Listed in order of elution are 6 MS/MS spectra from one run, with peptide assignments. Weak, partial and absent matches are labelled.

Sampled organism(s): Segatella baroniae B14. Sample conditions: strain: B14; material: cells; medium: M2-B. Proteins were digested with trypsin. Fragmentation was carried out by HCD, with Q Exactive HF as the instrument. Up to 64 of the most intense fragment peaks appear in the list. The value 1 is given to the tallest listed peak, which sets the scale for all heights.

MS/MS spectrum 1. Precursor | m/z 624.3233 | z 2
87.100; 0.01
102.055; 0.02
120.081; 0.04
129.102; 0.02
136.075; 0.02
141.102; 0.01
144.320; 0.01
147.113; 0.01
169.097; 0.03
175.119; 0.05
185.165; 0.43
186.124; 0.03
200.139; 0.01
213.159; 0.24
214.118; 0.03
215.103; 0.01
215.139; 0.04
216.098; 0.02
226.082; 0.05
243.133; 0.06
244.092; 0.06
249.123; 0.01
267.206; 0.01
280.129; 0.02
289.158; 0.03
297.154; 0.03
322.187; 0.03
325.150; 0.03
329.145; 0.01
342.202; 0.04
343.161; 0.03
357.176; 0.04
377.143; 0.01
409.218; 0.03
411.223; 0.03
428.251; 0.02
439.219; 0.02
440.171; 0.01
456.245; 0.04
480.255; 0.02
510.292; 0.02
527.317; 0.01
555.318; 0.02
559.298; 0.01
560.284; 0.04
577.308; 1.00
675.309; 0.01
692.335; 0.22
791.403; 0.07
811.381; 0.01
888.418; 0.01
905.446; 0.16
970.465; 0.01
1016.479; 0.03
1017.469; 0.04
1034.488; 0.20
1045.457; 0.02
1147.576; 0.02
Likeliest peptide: VLENVDPASFR picked at isotope +1
Match confidence: 99%
Peak assignments:
102.055  immonium E
120.081  immonium F
141.102  int PA-CO
169.097  int PA
175.119  y1
185.165  a2
186.124  int NV-CO
213.159  b2
214.118  int NV
215.103  int VD
215.139  int LE-CO
216.098  int EN-CO
226.082  int EN-H2O
243.133  int LE
244.092  int EN
289.158  y5 2+
322.187  y2
325.150  int ENV-H2O
329.145  int NVD
342.202  b3
343.161  int ENV
357.176  int LEN
409.218  y3
428.251  a4
439.219  b4-NH3
456.245  b4
480.255  y4
527.317  a5
555.318  b5
559.298  y5-H2O
560.284  y5-NH3
577.308  y5
675.309  y6-NH3
692.335  y6
791.403  y7
888.418  y8-NH3
905.446  y8
1016.479  y9-H2O
1017.469  y9-NH3
1034.488  y9
1147.576  y10

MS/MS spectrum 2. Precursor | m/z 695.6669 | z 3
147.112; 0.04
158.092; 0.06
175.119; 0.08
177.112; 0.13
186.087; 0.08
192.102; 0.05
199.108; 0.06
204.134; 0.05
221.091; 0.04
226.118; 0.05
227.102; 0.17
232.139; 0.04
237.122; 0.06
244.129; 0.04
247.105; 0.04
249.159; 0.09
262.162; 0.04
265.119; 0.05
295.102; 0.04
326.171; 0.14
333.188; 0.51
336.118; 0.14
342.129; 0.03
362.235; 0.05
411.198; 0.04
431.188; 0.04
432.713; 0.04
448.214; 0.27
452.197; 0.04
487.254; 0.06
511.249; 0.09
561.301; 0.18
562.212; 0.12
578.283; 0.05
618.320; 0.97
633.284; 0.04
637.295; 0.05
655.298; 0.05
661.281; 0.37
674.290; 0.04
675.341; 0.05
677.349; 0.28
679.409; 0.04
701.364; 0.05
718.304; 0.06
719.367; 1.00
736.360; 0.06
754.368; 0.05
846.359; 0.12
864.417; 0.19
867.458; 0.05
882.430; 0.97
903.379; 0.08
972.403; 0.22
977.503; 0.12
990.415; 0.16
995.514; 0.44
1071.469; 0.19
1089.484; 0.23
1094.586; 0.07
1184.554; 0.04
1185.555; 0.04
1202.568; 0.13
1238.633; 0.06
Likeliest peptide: YGDPEVGQGSVLYTGLDTGR picked at isotope +1
Match confidence: 99%
Peak assignments:
158.092  y1-NH3
175.119  y1
186.087  int GQ
199.108  int PE-CO
221.091  b2
226.118  int GSV-H2O
227.102  int PE
232.139  y2
237.122  int YT-CO
244.129  int GSV
247.105  int YT-H2O
265.119  int YT
326.171  int PEV
333.188  y3
336.118  b3
342.129  int DPE
431.188  y4-NH3
432.713  y8-H2O 2+
448.214  y4
511.249  int PEVGQ
561.301  y5
562.212  b5
618.320  y6
633.284  a6
661.281  b6
675.341  y13-NH3 2+
718.304  b7
719.367  y7
846.359  b8
864.417  y8-H2O
882.430  y8
903.379  b9
972.403  b10-H2O
977.503  y9-H2O
990.415  b10
995.514  y9
1071.469  b11-H2O
1089.484  b11
1094.586  y10
1184.554  b12-H2O
1185.555  b12-H2O 13C
1202.568  b12
1238.633  y12

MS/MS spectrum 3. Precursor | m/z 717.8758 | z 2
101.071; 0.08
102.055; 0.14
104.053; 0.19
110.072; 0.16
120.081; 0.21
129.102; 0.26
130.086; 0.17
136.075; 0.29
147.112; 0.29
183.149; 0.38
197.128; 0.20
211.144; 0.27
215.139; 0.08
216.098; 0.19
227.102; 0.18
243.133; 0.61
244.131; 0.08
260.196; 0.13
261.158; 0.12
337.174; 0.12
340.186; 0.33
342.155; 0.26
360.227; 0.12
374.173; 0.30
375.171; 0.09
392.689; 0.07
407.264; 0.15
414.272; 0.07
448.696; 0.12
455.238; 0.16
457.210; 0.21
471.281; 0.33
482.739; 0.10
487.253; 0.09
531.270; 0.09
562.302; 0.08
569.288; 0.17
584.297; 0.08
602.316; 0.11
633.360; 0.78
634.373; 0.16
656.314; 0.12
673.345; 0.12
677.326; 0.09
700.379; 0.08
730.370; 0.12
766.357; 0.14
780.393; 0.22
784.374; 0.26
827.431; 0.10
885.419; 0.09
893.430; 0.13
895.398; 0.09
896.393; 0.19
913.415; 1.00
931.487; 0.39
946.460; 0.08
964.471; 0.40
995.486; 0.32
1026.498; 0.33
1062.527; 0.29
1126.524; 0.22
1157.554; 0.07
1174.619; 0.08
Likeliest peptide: SSIDKAQYAPIEL
Match confidence: 99%
Peak assignments:
101.071  immonium Q
102.055  immonium E
136.075  immonium Y
243.133  y2-H2O
471.281  y4
482.739  b9 2+
531.270  b5
584.297  b6-H2O
602.316  b6
730.370  b7
893.430  b8
946.460  b9-H2O
964.471  b9
1174.619  b11

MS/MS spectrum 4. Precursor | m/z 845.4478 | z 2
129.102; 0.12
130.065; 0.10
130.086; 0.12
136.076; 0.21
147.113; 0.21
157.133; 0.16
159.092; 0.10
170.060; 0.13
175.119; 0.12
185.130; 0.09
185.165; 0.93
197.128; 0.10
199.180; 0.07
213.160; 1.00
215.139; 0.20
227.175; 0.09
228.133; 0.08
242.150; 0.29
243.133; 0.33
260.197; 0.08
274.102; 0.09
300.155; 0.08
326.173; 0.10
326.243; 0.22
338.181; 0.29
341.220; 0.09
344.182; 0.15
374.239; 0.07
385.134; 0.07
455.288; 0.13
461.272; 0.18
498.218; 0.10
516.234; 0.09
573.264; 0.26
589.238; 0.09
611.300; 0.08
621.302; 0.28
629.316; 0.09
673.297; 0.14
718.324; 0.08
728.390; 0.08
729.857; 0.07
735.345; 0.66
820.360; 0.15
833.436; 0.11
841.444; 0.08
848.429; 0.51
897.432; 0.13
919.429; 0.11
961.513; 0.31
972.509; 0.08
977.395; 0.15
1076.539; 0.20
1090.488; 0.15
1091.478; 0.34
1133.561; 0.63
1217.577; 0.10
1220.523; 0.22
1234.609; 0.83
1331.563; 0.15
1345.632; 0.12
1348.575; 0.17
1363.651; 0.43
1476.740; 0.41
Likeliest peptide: VILETGDLLNC[Carbamidomethyl]SNIK picked at isotope +1
Match confidence: 99%
Peak assignments:
129.102  y1-H2O
130.086  y1-NH3
147.113  y1
185.165  a2
199.180  int IL-CO
213.160  b2
215.139  int LE-CO
227.175  int IL
228.133  int LN
243.133  int LE
260.197  y2
274.102  int TGD
326.173  int LET-H2O
326.243  b3
341.220  int LLN
344.182  int LET
374.239  y3
455.288  b4
461.272  y4
621.302  y5
718.324  y6-NH3
735.345  y6
848.429  y7
961.513  y8
1076.539  y9
1133.561  y10
1217.577  y11-NH3
1234.609  y11
1345.632  y12-H2O
1363.651  y12
1476.740  y13

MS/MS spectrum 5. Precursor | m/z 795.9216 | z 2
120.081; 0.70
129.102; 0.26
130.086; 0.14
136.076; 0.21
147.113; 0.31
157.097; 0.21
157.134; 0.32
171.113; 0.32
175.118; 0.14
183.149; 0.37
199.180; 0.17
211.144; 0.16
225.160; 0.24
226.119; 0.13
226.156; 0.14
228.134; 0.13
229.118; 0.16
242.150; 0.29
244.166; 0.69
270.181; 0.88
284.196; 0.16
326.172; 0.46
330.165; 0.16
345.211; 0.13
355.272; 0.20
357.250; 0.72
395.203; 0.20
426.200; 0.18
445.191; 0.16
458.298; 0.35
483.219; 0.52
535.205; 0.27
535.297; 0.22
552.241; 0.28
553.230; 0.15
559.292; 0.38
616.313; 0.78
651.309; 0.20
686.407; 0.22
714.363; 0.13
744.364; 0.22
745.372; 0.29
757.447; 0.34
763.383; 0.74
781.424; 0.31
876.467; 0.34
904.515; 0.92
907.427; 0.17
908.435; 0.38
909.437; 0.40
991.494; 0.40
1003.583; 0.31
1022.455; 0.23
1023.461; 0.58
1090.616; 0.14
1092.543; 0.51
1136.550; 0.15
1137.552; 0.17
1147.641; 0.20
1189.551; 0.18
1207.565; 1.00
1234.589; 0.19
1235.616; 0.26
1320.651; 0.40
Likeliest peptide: VGLLDTDIFGPSMPK picked at isotope +1
Match confidence: 99%
Peak assignments:
120.081  immonium F
129.102  a2
130.086  y1-NH3
147.113  y1
157.097  b2
171.113  int GL
226.156  y2-H2O
229.118  int LD
244.166  y2
270.181  b3
284.196  int GLL
330.165  int LDT
445.191  int LDTD
559.292  y5
616.313  y6
714.363  b7
745.372  y7-H2O
763.383  y7
876.467  y8
991.494  y9
1092.543  y10
1189.551  y11-H2O
1207.565  y11
1320.651  y12

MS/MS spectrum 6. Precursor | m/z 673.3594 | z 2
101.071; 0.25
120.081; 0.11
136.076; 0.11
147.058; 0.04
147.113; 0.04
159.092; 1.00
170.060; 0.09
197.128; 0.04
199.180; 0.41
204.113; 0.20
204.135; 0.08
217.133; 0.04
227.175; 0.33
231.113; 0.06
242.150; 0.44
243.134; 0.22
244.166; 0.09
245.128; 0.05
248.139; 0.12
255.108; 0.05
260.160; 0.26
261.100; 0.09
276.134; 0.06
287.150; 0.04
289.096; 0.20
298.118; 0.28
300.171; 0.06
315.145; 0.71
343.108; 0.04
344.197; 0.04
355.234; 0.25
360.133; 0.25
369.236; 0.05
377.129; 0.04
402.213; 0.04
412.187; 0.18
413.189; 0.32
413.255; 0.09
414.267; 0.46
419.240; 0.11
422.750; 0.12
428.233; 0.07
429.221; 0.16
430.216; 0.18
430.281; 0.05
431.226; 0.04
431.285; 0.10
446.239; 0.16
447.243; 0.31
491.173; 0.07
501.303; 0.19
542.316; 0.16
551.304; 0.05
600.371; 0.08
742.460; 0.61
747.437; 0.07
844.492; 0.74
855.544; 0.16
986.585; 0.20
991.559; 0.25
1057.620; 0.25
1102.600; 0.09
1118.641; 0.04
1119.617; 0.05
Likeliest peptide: NC[Propionamide]AMLPLLPFR
Match confidence: 75%
Peak assignments:
120.081  immonium F
261.100  a2
289.096  b2
343.108  b3-NH3
360.133  b3
402.213  y3-NH3
419.240  y3
491.173  b4
742.460  y6
855.544  y7
986.585  y8
1057.620  y9